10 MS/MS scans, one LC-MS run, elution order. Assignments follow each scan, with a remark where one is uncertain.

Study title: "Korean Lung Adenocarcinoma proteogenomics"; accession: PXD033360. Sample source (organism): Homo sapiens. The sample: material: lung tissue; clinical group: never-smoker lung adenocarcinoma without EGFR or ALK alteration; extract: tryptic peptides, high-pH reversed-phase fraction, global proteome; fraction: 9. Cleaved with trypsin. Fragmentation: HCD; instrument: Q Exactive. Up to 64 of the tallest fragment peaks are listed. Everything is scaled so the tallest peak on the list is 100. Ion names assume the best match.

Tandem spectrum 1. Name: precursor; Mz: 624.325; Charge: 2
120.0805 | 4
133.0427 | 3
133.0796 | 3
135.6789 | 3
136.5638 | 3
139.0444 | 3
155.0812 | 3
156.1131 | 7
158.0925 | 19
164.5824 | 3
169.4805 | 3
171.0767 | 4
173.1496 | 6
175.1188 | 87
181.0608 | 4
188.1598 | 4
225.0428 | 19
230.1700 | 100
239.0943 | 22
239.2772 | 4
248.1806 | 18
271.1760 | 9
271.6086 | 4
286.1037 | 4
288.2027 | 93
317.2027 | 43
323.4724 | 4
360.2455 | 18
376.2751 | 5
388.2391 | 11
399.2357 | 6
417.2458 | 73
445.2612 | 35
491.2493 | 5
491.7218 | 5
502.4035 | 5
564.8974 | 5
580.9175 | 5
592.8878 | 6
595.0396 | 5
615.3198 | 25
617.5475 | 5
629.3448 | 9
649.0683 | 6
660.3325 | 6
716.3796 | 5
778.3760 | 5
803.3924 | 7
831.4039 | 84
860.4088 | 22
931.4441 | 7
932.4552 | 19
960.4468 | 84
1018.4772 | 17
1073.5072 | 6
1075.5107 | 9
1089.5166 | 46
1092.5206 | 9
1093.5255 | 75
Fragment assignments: y1 +R 175.1188, y2 +I 288.2027, y3 +E 417.2458, y7 803.3924, y8 +G 860.4088, y9 +A 931.4441, b1 +[TMT6plex]-S 317.2027, b2 +A 388.2391, b3 +G 445.2612, b5 +PS 629.3448, b6 +S 716.3796, b7 +D 831.4039, b8 +E 960.4468, y1-NH3 158.0925, y2-NH3 271.1760, y3-H2O 399.2357, a2 360.2455, a8 932.4552, p-H2O 2+ 615.3198, int. GP 155.0812, intact tag 230.1700
Sequence: [TMT6plex]-SAGPSSDEIR
Match confidence: very high, 99%
Also possible: n/a
Monoisotopic mass: 1246.6356 Da; Specificity: one end was not made by the enzyme

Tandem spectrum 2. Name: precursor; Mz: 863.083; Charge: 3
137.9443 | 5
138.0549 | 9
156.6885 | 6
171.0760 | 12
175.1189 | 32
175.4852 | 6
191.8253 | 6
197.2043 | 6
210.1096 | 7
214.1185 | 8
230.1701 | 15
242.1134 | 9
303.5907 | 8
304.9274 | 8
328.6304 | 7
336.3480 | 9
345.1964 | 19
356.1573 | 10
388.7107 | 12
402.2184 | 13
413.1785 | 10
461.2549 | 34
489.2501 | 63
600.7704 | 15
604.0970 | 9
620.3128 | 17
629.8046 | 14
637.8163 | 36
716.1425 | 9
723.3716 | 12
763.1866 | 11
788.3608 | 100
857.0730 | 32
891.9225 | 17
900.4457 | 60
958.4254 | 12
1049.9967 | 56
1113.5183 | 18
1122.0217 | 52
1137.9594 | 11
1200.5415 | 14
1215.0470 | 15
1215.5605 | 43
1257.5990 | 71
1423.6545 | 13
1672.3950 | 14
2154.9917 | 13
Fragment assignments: y1 +R 175.1189, y6 620.3128, y7 2+ +R 388.7107, y13 2+ 637.8163, y19 2+ 900.4457, y22 2+ +P[Oxidation]GE 1049.9967, y24 2+ +GS 1122.0217, b1 +[TMT6plex]-D 345.1964, b2 +G 402.2184, b3 +S 489.2501, b6 +P[Oxidation]GE 788.3608, b8 +P[Oxidation]G 958.4254, b11 +ANG 1200.5415, y13-NH3 1257.5990, y19-NH3 2+ 891.9225, y24-NH3 2+ 1113.5183, a3 461.2549, p-H2O 3+ 857.0730, int. P[Oxidation]G 171.0760, int. P[Oxidation]GA 242.1134, int. P[Oxidation]GAN 356.1573, int. P[Oxidation]GANG 413.1785, intact tag 230.1701
Sequence: [TMT6plex]-DGSP[Oxidation]GEP[Oxidation]GANGLP[Oxidation]GAAGERGAP[Oxidation]GFR
Match confidence: low, 40%
Also possible: n/a

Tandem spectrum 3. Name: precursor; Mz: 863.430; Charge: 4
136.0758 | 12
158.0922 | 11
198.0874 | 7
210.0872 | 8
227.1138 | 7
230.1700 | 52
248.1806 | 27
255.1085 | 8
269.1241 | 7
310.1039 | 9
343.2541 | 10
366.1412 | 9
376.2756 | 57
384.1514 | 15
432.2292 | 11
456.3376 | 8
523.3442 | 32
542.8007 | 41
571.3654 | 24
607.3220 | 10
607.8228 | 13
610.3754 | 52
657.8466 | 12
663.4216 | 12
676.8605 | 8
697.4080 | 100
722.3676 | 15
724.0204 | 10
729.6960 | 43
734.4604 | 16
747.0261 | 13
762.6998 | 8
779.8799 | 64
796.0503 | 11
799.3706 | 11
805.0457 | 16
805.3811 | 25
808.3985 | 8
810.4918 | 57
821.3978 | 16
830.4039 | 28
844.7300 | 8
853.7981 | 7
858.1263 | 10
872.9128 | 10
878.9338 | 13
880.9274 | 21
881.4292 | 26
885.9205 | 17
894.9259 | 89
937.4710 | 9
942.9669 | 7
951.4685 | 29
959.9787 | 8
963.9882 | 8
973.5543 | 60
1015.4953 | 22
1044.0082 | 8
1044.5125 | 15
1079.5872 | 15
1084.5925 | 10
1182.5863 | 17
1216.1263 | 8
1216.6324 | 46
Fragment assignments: y1 +K[TMT6plex] 376.2756, y2 +F 523.3442, y3 +S 610.3754, y4 +S 697.4080, y5 +L 810.4918, y6 +Y 973.5543, y8 +NE 1216.6324, b1 +[TMT6plex]-L 343.2541, b2 +L 456.3376, b3 +D 571.3654, b7 1084.5925, b7 2+ 542.8007, b8 2+ +E 607.3220, b9 2+ +T 657.8466, b10 2+ +E 722.3676, b11 2+ +D 779.8799, b12 2+ +T 830.4039, b13 2+ +E 894.9259, b14 2+ +L 951.4685, b15 2+ +Q 1015.4953, b16 2+ +G 1044.0082, y14-H2O 2+ 937.4710, b12-H2O 2+ 821.3978, b13-H2O 2+ 885.9205, imm(Y) 136.0758, intact tag 230.1700, b8 2+ iso1 607.8228, b16 2+ iso1 1044.5125
Sequence: [TMT6plex]-LLDRNQDETEDTELQGM[Oxidation]NEYLSSFK[TMT6plex] with an M+1 precursor
Match confidence: very high, 98%
Also possible: n/a
Monoisotopic mass: 3448.6710 Da

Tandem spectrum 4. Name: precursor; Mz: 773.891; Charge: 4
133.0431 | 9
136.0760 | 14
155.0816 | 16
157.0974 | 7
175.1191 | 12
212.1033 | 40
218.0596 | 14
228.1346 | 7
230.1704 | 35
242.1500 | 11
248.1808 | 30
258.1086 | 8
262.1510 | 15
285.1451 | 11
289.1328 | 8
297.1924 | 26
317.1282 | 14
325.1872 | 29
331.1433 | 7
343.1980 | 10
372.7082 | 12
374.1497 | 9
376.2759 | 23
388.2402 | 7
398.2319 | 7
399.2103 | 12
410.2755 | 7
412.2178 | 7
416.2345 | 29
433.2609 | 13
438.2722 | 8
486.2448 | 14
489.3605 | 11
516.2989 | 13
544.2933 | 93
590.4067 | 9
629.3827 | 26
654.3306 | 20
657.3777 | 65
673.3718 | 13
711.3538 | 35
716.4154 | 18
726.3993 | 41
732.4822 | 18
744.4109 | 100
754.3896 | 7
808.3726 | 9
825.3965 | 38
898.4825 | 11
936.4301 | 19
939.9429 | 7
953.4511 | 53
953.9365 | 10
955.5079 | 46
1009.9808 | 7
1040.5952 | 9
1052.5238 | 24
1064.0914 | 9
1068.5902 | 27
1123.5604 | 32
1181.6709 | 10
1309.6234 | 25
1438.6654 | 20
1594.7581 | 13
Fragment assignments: y1 +R 175.1191, y2 +S 262.1510, y3 +H 399.2103, y4 +S 486.2448, y6 +PA 654.3306, y7 +G 711.3538, y8 +N 825.3965, y9 +Q 953.4511, y10 +V 1052.5238, y11 +A 1123.5604, y13 +GE 1309.6234, y14 +E 1438.6654, y16 +GV 1594.7581, b2 +[TMT6plex]-GE 416.2345, b3 +Q 544.2933, b4 +L 657.3777, b5 +S 744.4109, b7 +PG 898.4825, b8 +G 955.5079, b9 +L 1068.5902, b10 +L 1181.6709, y8-NH3 808.3726, y9-NH3 936.4301, b5-H2O 726.3993, a2 388.2402, a3 516.2989, a4 629.3827, a5 716.4154, a9 1040.5952, int. PG 155.0816, int. GV 157.0974, int. PGG 212.1033, int. C[Carbamidomethyl]G 218.0596, int. VQ 228.1346, int. QL 242.1500, int. EQ 258.1086, int. C[Carbamidomethyl]GV 317.1282, int. PGGL 325.1872, int. LC[Carbamidomethyl]G 331.1433, int. C[Carbamidomethyl]GVG 374.1497, int. PGGLL 438.2722, imm(C(cam)) 133.0431, intact tag 230.1704
Sequence: [TMT6plex]-GEQLSPGGLLC[Carbamidomethyl]GVGVEGEAVQNGPASHSR with an M+1 precursor
Match confidence: very high, 99%
Also possible: n/a
Monoisotopic mass: 3090.5356 Da

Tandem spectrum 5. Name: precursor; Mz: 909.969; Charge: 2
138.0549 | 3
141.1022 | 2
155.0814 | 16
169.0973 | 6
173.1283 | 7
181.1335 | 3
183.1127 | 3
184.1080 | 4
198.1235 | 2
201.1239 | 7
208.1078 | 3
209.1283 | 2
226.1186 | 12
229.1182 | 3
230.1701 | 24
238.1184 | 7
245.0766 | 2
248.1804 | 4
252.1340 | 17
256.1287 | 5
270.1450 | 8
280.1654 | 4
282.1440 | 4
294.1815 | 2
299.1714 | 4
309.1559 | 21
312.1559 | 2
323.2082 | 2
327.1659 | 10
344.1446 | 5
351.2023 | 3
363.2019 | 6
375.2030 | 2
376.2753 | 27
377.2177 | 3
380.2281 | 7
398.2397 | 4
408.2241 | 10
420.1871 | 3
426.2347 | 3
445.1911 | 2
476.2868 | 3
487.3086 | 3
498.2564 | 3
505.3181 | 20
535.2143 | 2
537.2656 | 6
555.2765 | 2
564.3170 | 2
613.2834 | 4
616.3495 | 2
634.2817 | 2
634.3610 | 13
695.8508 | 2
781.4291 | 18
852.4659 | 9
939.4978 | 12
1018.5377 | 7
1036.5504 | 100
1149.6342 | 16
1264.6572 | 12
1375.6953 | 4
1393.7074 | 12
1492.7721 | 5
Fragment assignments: y1 +K[TMT6plex] 376.2753, y2 +E 505.3181, y3 +E 634.3610, y4 +F 781.4291, y5 +A 852.4659, y6 +S 939.4978, y7 +P 1036.5504, y8 +L 1149.6342, y9 +D 1264.6572, y10 +E 1393.7074, y11 +V 1492.7721, b2 +GP 155.0814, b3 +A 226.1186, b4 +T 327.1659, b5 +V 426.2347, b6 +E 555.2765, y2-H2O 487.3086, y3-H2O 616.3495, y7-H2O 1018.5377, y10-H2O 1375.6953, b3-H2O 208.1078, b4-H2O 309.1559, b5-H2O 408.2241, b6-H2O 537.2656, a3 198.1235, a4 299.1714, a5 398.2397, int. PA-CO 141.1022, int. PA 169.0973, int. TV-CO 173.1283, int. TV-H2O 183.1127, int. TV 201.1239, int. VE 229.1182, int. PSA-H2O 238.1184, int. ED 245.0766, int. PAT-H2O 252.1340, int. PSA 256.1287, int. PAT 270.1450, int. VED 344.1446, int. TVED 445.1911, int. PATVE 498.2564, int. PATVED 613.2834, intact tag 230.1701
Sequence: GPATVEDLPSAFEEK[TMT6plex]
Match confidence: very high, 99%
Also possible: n/a
Monoisotopic mass: 1817.9250 Da

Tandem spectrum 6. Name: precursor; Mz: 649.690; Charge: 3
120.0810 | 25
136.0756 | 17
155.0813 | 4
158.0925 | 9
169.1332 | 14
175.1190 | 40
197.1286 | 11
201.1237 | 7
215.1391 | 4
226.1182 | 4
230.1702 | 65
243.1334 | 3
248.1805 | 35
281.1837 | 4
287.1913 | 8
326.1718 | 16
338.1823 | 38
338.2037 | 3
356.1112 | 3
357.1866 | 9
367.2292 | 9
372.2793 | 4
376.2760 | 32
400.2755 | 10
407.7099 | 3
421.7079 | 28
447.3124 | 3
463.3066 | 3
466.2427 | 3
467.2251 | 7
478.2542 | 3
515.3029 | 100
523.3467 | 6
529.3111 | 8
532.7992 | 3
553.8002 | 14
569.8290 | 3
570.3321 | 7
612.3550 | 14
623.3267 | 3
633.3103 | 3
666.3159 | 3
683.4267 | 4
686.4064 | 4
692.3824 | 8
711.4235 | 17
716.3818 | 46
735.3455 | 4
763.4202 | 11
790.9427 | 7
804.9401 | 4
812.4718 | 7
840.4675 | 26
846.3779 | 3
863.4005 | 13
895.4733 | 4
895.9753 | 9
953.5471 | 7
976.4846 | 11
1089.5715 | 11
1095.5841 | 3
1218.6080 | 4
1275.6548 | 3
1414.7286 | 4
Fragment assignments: y1 +R 175.1190, y2 +Y 338.1823, y3 +E 467.2251, y4 +R 623.3267, y8 2+ 553.8002, y11 2+ +PVE 716.3818, b1 +[TMT6plex]-G 287.1913, b2 +L 400.2755, b3 +D 515.3029, b4 +P 612.3550, b5 +V 711.4235, b6 +E 840.4675, b7 +I 953.5471, b12 2+ 804.9401, y1-NH3 158.0925, y5-NH3 735.3455, y6-NH3 863.4005, y7-NH3 976.4846, y8-NH3 1089.5715, y9-NH3 1218.6080, y11-NH3 1414.7286, a2 372.2793, a5 683.4267, a6 812.4718, int. PV-CO 169.1332, int. PV 197.1286, int. EI-CO 215.1391, int. EI 243.1334, int. LDP 326.1718, imm(Y) 136.0756, intact tag 230.1702
Sequence: [TMT6plex]-GLDPVEILQEREYR with an M+1 precursor
Match confidence: very high, 99%
Also possible: n/a
Monoisotopic mass: 1945.0472 Da

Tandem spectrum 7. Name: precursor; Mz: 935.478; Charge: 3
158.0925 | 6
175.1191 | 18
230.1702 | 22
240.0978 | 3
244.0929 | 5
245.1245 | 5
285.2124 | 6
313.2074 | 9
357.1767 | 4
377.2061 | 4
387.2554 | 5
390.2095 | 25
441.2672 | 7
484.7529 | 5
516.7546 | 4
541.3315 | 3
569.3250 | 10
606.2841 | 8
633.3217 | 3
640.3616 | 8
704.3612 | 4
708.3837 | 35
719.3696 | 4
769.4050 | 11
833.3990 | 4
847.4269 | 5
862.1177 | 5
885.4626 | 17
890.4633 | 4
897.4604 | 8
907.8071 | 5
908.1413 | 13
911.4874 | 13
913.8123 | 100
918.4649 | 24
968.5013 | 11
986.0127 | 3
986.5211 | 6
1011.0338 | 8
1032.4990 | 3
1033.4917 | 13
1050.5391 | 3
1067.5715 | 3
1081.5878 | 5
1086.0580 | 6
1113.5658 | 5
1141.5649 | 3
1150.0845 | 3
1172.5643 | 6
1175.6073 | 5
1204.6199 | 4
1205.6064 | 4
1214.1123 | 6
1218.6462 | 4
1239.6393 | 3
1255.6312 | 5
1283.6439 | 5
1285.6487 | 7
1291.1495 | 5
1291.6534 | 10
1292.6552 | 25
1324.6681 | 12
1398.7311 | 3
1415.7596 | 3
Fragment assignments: y1 +R 175.1191, y4 +GAS 390.2095, y6 +SE 606.2841, y7 +I 719.3696, y8 +Q 847.4269, y9 +A 918.4649, y10 +D 1033.4917, y13 +ILR 1415.7596, y13 2+ 708.3837, y18 2+ 986.0127, y19 2+ +E 1050.5391, y20 2+ +A 1086.0580, y21 2+ +Q 1150.0845, y22 2+ +Q 1214.1123, b1 +[TMT6plex]-M[Oxidation] 377.2061, b3 +QQ 633.3217, b4 +A 704.3612, b5 +E 833.3990, b7 +QA 1032.4990, y1-NH3 158.0925, y2-NH3 245.1245, y11-NH3 1172.5643, y12-NH3 1285.6487, y13-NH3 1398.7311, y21-NH3 2+ 1141.5649, y22-NH3 2+ 1205.6064, b2-CH4SO 441.2672, b3-CH4SO 569.3250, b4-CH4SO 640.3616, b5-CH4SO 769.4050, b6-CH4SO 897.4604, b7-CH4SO 968.5013, b8-CH4SO 1081.5878, b9-H2O 1255.6312, b10-CH4SO 1324.6681, p-CH4SO 3+ 913.8123, int. LQD 357.1767, intact tag 230.1702, y18 2+ iso1 986.5211
Sequence: [TMT6plex]-M[Oxidation]QQAEQALQDILRDAQISEGASR with an M+1 precursor
Match confidence: very high, 99%
Also possible: n/a
Monoisotopic mass: 2802.4133 Da

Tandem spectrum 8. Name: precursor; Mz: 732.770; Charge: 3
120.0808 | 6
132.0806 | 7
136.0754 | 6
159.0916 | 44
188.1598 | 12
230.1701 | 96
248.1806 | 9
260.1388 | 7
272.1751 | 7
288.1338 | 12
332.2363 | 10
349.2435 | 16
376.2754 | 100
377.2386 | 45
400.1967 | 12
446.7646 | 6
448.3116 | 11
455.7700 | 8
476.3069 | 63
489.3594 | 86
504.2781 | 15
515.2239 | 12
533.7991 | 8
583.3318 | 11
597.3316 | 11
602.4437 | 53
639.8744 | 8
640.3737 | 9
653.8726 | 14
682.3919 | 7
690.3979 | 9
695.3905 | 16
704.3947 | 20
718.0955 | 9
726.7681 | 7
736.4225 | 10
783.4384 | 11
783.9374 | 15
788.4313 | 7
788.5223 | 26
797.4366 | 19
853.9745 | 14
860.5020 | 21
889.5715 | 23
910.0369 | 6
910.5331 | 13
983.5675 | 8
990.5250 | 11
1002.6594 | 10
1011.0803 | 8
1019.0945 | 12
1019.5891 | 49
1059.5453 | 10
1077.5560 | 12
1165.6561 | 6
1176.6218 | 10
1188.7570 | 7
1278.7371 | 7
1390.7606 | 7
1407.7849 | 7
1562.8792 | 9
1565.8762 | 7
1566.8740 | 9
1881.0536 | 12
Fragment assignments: y1 +K[TMT6plex] 376.2754, y2 +L 489.3594, y3 +L 602.4437, y4 +W 788.5223, y5 +T 889.5715, y6 +L 1002.6594, y8 +SV 1188.7570, y12 2+ 860.5020, y13 2+ +V 910.0369, b1 +[TMT6plex]-F 377.2386, b2 +V 476.3069, b4 +PY 736.4225, b5 2+ +R 446.7646, b6 2+ +D 504.2781, b8 2+ +SV 597.3316, b9 2+ +L 653.8726, b10 +T 1407.7849, b10 2+ 704.3947, b11 2+ +W 797.4366, b12 2+ +L 853.9745, b6-NH3 990.5250, b7-NH3 1077.5560, b8-NH3 1176.6218, b10-NH3 1390.7606, b10-H2O 2+ 695.3905, b11-H2O 2+ 788.4313, a1 349.2435, a2 448.3116, p-NH3 3+ 726.7681, int. TW-CO 260.1388, int. TW 288.1338, imm(F) 120.0808, imm(Y) 136.0754, imm(W) 159.0916, intact tag 230.1701, y13 2+ iso1 910.5331
Sequence: [TMT6plex]-FVPYRDSVLTWLLK[TMT6plex] with an M+1 precursor
Match confidence: very high, 99%
Also possible: n/a
Monoisotopic mass: 2194.2920 Da

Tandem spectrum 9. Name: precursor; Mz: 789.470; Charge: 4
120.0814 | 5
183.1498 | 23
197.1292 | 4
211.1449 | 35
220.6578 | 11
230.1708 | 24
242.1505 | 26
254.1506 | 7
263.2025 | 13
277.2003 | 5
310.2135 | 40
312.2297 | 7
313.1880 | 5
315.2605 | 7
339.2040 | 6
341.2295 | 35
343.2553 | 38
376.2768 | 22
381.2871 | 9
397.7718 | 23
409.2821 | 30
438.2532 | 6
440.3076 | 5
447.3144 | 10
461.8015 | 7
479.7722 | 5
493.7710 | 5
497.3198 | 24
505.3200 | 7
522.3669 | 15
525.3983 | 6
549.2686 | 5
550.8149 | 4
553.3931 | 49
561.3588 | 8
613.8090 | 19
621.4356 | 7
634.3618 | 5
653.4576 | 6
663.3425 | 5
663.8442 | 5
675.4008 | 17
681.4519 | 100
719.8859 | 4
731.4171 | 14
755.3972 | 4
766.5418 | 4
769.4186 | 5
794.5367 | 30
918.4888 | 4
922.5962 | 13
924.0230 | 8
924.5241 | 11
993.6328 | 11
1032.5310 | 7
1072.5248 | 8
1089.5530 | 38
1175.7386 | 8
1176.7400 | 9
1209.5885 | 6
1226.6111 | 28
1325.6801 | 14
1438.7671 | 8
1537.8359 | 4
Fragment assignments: y1 +K[TMT6plex] 376.2768, y2 +A 447.3144, y3 +N 561.3588, y4 +N 675.4008, y6 +QD 918.4888, y7 +N 1032.5310, y8 +G 1089.5530, y9 +H 1226.6111, y9 2+ 613.8090, y10 +V 1325.6801, y10 2+ 663.3425, y11 +I 1438.7671, y11 2+ 719.8859, y12 +V 1537.8359, y12 2+ 769.4186, y15 2+ +PLV 924.0230, b1 +[TMT6plex]-L 343.2553, b2 +P 440.3076, b3 +I 553.3931, b4 +Q 681.4519, b5 +L 794.5367, b6 +Q 922.5962, b7 +A 993.6328, y8-NH3 1072.5248, y9-NH3 1209.5885, b9-H2O 1175.7386, a1 315.2605, a3 525.3983, a4 653.4576, a5 766.5418, int. PI-CO 183.1498, int. PI 211.1449, int. IQ 242.1505, int. PLV 310.2135, int. LVV 312.2297, int. LQA 313.1880, int. PIQ 339.2040, int. PLVV 409.2821, int. PLVVI 522.3669, int. PLVVIV 621.4356, intact tag 230.1708, y10 2+ iso1 663.8442, y15 2+ iso1 924.5241, b9-H2O iso1 1176.7400
Sequence: [TMT6plex]-LPIQLQALSLPLVVIVHGNQDNNAK[TMT6plex] with an M+2 precursor
Match confidence: very high, 99%
Also possible: n/a
Monoisotopic mass: 3151.8487 Da

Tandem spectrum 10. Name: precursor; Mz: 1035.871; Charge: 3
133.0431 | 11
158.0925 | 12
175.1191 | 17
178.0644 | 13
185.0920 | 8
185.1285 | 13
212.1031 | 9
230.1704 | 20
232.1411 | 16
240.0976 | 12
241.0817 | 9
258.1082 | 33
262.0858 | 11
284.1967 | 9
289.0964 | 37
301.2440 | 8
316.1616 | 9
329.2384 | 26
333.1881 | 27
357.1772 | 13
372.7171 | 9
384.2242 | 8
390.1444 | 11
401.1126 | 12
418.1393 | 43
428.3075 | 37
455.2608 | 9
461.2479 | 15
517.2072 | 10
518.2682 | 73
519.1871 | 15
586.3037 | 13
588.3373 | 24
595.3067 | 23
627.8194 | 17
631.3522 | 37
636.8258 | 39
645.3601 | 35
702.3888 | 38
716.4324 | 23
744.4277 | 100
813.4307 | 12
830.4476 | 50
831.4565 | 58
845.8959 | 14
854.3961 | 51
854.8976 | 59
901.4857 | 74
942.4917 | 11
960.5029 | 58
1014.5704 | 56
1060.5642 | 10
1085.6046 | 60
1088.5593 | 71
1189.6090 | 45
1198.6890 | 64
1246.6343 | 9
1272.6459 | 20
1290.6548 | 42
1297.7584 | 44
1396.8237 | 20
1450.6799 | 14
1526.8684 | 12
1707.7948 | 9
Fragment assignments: y1 +R 175.1191, y2 +G 232.1411, y3 +T 333.1881, y4 +Q 461.2479, y5 +G 518.2682, y6 +I 631.3522, y7 +A 702.3888, y8 +Q 830.4476, y9 +A 901.4857, y10 +L 1014.5704, y11 +A 1085.6046, y12 +I 1198.6890, y13 +V 1297.7584, y14 +V 1396.8237, b1 +[TMT6plex]-V 329.2384, b2 +V 428.3075, b3 +C[Carbamidomethyl] 588.3373, b4 +G 645.3601, b5 +V 744.4277, b6 +S 831.4565, b7 +E 960.5029, b8 +Q 1088.5593, b9 +T 1189.6090, b10 +T 1290.6548, b11 +C[Carbamidomethyl] 1450.6799, b13 +QE 1707.7948, y1-NH3 158.0925, y3-NH3 316.1616, b7-H2O 942.4917, b10-H2O 1272.6459, a1 301.2440, a5 716.4324, a8 1060.5642, int. IA 185.1285, int. EQ-H2O 240.0976, int. EQ 258.1082, int. TC[Carbamidomethyl] 262.0858, int. VIA 284.1967, int. C[Carbamidomethyl]Q 289.0964, int. QEV 357.1772, int. ALAQ 384.2242, int. TC[Carbamidomethyl]Q 390.1444, int. C[Carbamidomethyl]QE 418.1393, int. C[Carbamidomethyl]QEV 517.2072, int. TC[Carbamidomethyl]QE 519.1871, imm(C(cam)) 133.0431, intact tag 230.1704
Sequence: [TMT6plex]-VVC[Carbamidomethyl]GVSEQTTC[Carbamidomethyl]QEVVIALAQAIGQTGR with an M+2 precursor
Match confidence: high, 90%
Also possible: [TMT6plex]-VVC[Carbamidomethyl]GVSEQTTC[Carbamidomethyl]Q[Deamidated]EVVIALAQAIGQTGR with an M+1 precursor (very low, 5%)
The extra dalton could be deamidation or an isotope peak.
Monoisotopic mass: 3102.6005 Da